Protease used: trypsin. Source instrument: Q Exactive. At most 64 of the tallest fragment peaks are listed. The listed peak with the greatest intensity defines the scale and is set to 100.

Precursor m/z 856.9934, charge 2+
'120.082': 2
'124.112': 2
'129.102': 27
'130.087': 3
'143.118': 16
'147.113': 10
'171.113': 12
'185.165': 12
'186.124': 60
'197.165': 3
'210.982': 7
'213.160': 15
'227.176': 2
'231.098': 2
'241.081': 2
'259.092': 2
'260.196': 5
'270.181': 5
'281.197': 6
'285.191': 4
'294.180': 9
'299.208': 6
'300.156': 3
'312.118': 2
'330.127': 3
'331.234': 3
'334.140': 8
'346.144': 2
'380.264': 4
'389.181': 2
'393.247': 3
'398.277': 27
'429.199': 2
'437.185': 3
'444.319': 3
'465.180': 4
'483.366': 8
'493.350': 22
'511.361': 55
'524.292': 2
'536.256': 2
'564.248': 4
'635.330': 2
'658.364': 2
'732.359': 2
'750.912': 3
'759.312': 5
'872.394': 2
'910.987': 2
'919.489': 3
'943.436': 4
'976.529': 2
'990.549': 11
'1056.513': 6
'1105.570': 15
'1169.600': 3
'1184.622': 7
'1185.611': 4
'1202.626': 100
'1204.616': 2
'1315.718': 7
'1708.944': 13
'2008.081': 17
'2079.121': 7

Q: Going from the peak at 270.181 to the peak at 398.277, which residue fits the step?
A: Gap: 128.096 | Match: lysine (K) | Residue mass: 128.095

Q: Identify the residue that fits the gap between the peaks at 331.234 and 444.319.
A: Taking the difference yields 113.085, in agreement with leucine or isoleucine (L/I), residue mass 113.084.

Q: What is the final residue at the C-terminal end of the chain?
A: K, that is, lysine.

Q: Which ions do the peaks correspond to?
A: 147.113 y1 +K, 260.196 y2 +L, 331.234 y3 +A, 444.319 y4 +L, 990.549 y10, 1105.570 y11 +N(+0.98), 1202.626 y12 +P, 1315.718 y13 +L, 658.364 y13(2+), 750.912 y15(2+) +GK, 213.160 b2 +LV, 270.181 b3 +G, 398.277 b4 +K, 511.361 b5 +L, 129.102 y1-18, 130.087 y1-17, 1184.622 y12-18, 1185.611 y12-17, 380.264 b4-18, 493.350 b5-18, 185.165 a2, 483.366 a5, 186.124 int(GK), 285.191 int(VGK), 299.208 int(GKL), 300.156 int(DLA)

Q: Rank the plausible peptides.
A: LVGKLPN(+0.98)GTTATDLALK - 98%

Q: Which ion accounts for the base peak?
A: m/z 1202.626 = y12; the last 12 residues (PNGTTATDLALK), charge 1+.